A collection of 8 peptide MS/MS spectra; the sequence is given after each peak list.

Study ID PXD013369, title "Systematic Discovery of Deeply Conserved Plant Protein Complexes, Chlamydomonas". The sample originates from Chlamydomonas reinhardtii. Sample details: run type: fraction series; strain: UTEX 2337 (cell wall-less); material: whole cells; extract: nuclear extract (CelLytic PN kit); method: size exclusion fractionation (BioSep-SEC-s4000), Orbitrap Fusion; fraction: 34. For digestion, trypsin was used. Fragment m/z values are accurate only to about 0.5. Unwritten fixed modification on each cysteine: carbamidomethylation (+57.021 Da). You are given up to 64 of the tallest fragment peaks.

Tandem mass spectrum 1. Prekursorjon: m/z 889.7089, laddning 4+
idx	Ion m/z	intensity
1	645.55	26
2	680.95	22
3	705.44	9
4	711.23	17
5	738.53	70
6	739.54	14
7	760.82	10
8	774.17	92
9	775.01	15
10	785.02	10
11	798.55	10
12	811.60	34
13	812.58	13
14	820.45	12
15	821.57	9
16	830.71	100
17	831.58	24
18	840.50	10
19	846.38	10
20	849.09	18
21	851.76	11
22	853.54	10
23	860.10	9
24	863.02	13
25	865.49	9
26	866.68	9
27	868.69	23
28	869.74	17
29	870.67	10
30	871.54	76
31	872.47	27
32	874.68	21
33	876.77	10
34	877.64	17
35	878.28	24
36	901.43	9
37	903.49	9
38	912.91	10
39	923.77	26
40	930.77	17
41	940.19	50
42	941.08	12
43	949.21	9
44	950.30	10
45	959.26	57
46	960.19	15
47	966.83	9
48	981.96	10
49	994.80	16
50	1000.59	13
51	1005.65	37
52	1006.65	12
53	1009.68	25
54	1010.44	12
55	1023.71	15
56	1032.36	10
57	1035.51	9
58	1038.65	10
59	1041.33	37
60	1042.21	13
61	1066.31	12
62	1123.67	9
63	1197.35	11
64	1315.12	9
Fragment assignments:
738.53: y_16²⁺
774.17: y_17²⁺
811.60: b_9
812.58: b_9 M+1
830.71: y_18²⁺
930.77: y_20²⁺
940.19: b_20-H2O²⁺
949.21: b_20²⁺
959.26: y_21²⁺
994.80: y_22²⁺
1005.65: b_21²⁺
1023.71: b_11
1041.33: b_22²⁺
Likeliest peptide: GPTGIIGTNLVDAEETAGSLLADAPALLQAHGAAAGGR
Probability correct: 90%
Modified residues: none; Molecular formula: C152H251N45O53; Matched intensity: 42%; Backbone bonds with an ion: 8 of 37; Protein match: NADPH:adrenodoxin oxidoreductase, mitochondrial (CHLRE_13g562550v5, A0A2K3CZ17)

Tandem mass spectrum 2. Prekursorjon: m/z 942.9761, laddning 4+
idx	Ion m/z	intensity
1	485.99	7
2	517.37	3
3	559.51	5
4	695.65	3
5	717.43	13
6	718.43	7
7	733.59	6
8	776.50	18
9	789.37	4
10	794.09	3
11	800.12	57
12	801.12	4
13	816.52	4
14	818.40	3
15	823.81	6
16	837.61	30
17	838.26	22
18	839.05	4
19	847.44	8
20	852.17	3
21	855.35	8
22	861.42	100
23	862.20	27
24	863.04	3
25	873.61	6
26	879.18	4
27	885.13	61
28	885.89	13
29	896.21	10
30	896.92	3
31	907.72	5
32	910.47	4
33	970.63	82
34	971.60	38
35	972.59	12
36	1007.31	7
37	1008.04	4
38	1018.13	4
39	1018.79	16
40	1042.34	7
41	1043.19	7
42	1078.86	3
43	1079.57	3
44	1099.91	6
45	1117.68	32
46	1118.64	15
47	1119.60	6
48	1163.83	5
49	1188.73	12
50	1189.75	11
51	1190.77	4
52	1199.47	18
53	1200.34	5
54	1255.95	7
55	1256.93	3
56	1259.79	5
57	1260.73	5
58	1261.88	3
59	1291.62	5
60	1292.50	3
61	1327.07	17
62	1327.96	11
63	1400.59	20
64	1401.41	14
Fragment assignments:
517.37: y_4
717.43: y_6
718.43: y_6 M+1
776.50: b_21³⁺
816.52: y_7
818.40: b_8-H2O
837.61: b_23³⁺ or y_24-H2O³⁺
861.42: b_24³⁺
873.61: y_8
885.13: b_25³⁺
970.63: y_9
971.60: y_9 M+1
1007.31: b_18²⁺
1117.68: y_10
1118.64: y_10 M+1
1163.83: b_21²⁺
1188.73: y_11
1189.75: y_11 M+1
1199.47: b_22²⁺
1259.79: y_12
1260.73: y_12 M+1
1327.07: b_25²⁺
1400.59: b_26²⁺
Likeliest peptide: AHAESINLEFEKDISEAQALEALAAFPGVSIINDR
Probability correct: 90%
Modified residues: none; Molecular formula: C166H262N44O56; Matched intensity: 61%; Backbone bonds with an ion: 11 of 34; Protein match: aspartate-semialdehyde dehydrogenase (CHLRE_09g389689v5, A8J173)

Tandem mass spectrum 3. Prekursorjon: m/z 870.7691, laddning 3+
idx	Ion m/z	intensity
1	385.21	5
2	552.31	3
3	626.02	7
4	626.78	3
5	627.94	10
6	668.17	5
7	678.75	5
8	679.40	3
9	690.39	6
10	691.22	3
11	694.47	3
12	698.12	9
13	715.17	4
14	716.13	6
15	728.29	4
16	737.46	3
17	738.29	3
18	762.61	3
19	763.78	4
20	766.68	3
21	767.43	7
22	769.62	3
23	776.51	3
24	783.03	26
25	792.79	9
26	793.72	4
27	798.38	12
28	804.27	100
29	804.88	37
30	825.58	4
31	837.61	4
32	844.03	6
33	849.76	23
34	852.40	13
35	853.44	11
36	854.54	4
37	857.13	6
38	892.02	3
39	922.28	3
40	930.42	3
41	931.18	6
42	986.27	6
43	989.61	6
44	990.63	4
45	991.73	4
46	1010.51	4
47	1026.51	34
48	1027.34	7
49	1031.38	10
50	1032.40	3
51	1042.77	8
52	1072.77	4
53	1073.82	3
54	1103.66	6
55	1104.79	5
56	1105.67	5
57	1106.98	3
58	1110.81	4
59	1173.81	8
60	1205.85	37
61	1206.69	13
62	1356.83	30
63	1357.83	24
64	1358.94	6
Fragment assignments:
690.39: y_12²⁺
804.27: y_21³⁺
857.13: y_15²⁺
1042.77: y_18²⁺
1205.85: y_21²⁺
Likeliest peptide: TVPTKLEEGEM[Oxidation]PLNTYSNKAPFK
Probability correct: 90%
Modified residues: oxidation on M11; Molecular formula: C116H184N28O38S; Matched intensity: 26%; Backbone bonds with an ion: 4 of 22

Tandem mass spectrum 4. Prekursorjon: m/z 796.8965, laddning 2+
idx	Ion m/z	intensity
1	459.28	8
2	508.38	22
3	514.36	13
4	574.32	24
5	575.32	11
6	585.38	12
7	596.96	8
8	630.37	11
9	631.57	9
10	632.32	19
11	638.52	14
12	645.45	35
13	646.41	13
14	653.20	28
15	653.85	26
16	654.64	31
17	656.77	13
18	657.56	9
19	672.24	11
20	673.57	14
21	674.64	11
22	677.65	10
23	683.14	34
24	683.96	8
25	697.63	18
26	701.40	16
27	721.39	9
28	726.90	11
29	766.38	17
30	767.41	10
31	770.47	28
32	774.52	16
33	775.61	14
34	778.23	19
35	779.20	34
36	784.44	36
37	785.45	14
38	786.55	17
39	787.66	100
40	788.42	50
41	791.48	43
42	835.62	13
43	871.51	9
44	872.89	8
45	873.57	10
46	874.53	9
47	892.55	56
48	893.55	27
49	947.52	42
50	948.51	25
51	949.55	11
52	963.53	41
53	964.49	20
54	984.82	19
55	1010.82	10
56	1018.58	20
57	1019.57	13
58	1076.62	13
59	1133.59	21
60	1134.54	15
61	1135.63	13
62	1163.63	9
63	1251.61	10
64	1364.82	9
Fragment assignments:
508.38: y_4
630.37: b_7
701.40: b_8
774.52: y_7-NH3 or a_9
784.44: b_9-H2O
785.45: b_9-H2O M+1
787.66: parent-H2O²⁺
791.48: y_7
892.55: y_8
893.55: y_8 M+1
963.53: y_9
964.49: y_9 M+1
1076.62: y_10
1163.63: y_11
Likeliest peptide: IGGDSSLATPGEVYAR
Probability correct: 90%
Modified residues: none; Molecular formula: C68H109N19O25; Matched intensity: 33%; Backbone bonds with an ion: 6 of 15; Protein match: 6-phosphofructo-2-kinase domain-containing protein (CHLRE_16g652150v5, A0A2K3CSW6)

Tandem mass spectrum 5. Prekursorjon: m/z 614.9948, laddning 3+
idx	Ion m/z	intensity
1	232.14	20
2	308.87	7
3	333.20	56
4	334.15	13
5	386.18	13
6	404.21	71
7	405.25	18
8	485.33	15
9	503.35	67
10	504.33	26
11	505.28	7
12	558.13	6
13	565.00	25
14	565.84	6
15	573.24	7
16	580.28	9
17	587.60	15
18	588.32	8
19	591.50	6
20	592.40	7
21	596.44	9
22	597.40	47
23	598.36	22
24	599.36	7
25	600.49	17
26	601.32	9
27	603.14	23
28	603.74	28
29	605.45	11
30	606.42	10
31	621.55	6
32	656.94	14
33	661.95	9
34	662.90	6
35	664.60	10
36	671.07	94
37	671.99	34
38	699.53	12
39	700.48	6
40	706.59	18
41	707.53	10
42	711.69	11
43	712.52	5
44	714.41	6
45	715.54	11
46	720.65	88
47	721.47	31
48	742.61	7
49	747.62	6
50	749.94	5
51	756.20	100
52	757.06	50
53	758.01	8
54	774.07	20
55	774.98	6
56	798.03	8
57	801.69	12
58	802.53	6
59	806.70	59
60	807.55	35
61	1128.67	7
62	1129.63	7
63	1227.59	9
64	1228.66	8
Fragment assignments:
232.14: y_2
308.87: y_6²⁺
333.20: y_3
386.18: y_4-H2O
404.21: y_4
405.25: y_4 M+1
485.33: y_5-H2O
503.35: y_5
504.33: y_5 M+1
565.00: b_10²⁺
573.24: a_5
605.45: b_11-H2O²⁺
661.95: b_12-H2O²⁺
671.07: b_12²⁺
714.41: b_6
715.54: y_7
720.65: b_13²⁺
756.20: b_14²⁺
806.70: b_15²⁺
1128.67: b_10
1129.63: y_11
1227.59: b_11
1228.66: b_11 M+1
Likeliest peptide: EKVDEIEVDAVLVATGR
Probability correct: 99%
Modified residues: none; Molecular formula: C79H135N21O29; Matched intensity: 56%; Backbone bonds with an ion: 7 of 16; Protein match: Dihydrolipoyl dehydrogenase (CHLRE_01g016514v5, A0A2K3E5S1)

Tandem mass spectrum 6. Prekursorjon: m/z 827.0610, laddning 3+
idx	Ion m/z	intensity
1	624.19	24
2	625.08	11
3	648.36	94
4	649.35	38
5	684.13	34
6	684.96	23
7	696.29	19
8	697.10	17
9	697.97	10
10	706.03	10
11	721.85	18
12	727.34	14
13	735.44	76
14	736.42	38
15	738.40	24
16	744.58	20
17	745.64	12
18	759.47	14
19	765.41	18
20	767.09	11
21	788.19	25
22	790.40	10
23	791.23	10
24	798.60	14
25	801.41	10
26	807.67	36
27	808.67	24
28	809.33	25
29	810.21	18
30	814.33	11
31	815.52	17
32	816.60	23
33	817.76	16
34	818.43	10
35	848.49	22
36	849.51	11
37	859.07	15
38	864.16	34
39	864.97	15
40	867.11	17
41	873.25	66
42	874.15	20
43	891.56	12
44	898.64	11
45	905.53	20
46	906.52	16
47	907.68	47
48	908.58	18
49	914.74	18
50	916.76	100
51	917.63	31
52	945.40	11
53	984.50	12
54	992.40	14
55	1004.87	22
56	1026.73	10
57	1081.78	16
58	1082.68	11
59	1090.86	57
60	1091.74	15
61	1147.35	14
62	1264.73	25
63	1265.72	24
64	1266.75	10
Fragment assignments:
648.36: y_5
649.35: y_5 M+1
735.44: y_6
736.42: y_6 M+1
744.58: b_13²⁺
788.19: b_14²⁺
807.67: b_15-H2O²⁺
816.60: b_15²⁺
848.49: y_7
849.51: y_7 M+1
864.16: b_16-H2O²⁺
873.25: b_16²⁺
905.53: y_8
907.68: b_17-H2O²⁺
916.76: b_17²⁺
992.40: y_9
1090.86: y_19²⁺
1147.35: y_20²⁺
Likeliest peptide: SVLPSTHPNYLYDSGLSPDFNR
Probability correct: 90%
Modified residues: none; Molecular formula: C111H163N29O36; Matched intensity: 49%; Backbone bonds with an ion: 7 of 21; Protein match: Peptidase M11 gametolysin domain-containing protein (CHLRE_06g278164v5, A0A2K3DP22)

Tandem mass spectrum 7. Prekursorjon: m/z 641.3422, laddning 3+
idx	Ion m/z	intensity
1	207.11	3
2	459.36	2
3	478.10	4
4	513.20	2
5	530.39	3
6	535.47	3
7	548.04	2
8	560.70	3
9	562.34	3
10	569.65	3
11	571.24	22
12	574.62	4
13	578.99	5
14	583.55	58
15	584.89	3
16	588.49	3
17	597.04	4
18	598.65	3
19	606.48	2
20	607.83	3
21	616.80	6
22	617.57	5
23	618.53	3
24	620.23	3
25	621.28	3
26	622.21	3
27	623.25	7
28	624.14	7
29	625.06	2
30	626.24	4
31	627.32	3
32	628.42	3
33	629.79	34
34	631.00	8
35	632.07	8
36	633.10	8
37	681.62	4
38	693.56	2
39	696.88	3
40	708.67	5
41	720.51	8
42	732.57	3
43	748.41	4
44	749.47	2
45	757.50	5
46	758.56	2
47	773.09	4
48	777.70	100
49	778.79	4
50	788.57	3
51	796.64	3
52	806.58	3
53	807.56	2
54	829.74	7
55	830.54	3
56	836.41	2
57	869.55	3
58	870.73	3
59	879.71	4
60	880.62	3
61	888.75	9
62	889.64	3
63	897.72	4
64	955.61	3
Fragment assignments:
459.36: y_4
530.39: y_5
583.55: b_11²⁺
748.41: b_6
749.47: b_6 M+1
757.50: y_7
758.56: y_7 M+1
888.75: b_17²⁺ or y_17-H2O²⁺
Likeliest peptide: KYTLEISDGGTINAQALK
Probability correct: 90%
Modified residues: none; Molecular formula: C84H140N22O29; Matched intensity: 19%; Backbone bonds with an ion: 4 of 17; Protein match: Citrate synthase (CHLRE_03g149100v5, A0A2K3DVJ7)

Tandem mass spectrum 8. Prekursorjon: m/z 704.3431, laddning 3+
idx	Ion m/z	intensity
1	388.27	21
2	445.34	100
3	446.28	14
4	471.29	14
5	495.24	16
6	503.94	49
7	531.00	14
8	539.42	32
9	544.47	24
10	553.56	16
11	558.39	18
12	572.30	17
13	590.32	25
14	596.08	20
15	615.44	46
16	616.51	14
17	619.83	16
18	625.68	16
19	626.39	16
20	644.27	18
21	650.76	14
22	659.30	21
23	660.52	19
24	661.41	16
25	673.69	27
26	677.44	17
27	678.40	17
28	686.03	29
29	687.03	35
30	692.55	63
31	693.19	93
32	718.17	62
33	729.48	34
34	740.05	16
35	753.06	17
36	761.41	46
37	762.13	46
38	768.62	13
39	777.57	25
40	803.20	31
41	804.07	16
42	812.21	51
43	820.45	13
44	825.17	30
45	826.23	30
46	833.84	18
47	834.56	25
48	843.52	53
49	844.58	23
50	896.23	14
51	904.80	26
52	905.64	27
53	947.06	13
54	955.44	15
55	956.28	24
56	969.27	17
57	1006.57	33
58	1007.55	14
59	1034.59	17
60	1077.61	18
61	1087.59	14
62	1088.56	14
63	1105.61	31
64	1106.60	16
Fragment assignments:
388.27: y_4
445.34: y_5
446.28: y_5 M+1
471.29: b_4-H2O
503.94: y_10²⁺
539.42: y_11²⁺
544.47: b_10-H2O²⁺
553.56: b_10²⁺
558.39: y_6
572.30: b_5-H2O
590.32: b_5
596.08: y_12²⁺
615.44: y_7
616.51: y_7 M+1
659.30: b_6-H2O
677.44: b_6
718.17: y_14²⁺
729.48: y_8
740.05: b_13-H2O²⁺
761.41: y_15²⁺
777.57: b_14²⁺
812.21: y_16²⁺
825.17: b_15-H2O²⁺
843.52: y_9
844.58: y_9 M+1
969.27: b_19²⁺
1006.57: y_10
1007.55: y_10 M+1
1034.59: b_9
1077.61: y_11
1087.59: b_10-H2O
1105.61: b_10
1106.60: b_10 M+1
Likeliest peptide: SNTWTSPFLAYNNGLGGGVR
Probability correct: 99%
Modified residues: none; Molecular formula: C94H139N27O29; Matched intensity: 56%; Backbone bonds with an ion: 13 of 19